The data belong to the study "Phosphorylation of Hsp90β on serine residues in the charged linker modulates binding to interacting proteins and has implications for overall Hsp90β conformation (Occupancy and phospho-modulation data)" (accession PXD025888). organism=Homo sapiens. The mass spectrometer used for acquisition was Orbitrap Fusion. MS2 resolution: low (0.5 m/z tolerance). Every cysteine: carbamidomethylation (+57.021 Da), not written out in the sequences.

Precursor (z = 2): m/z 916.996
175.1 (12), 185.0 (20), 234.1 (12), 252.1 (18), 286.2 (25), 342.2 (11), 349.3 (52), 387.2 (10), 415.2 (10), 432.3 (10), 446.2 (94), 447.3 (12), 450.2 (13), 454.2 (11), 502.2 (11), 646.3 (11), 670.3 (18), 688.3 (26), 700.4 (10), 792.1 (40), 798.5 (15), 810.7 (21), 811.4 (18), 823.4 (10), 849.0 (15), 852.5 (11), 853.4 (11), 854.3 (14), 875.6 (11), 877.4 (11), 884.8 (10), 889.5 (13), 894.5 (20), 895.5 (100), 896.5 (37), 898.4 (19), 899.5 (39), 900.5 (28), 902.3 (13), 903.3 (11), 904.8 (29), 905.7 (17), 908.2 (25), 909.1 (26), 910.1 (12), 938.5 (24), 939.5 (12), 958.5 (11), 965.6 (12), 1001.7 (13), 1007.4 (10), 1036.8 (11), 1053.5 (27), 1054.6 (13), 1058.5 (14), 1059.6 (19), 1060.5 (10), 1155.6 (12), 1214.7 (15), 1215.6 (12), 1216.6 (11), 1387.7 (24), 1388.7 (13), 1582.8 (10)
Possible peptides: no confident match
Observed mass: 1831.977 Da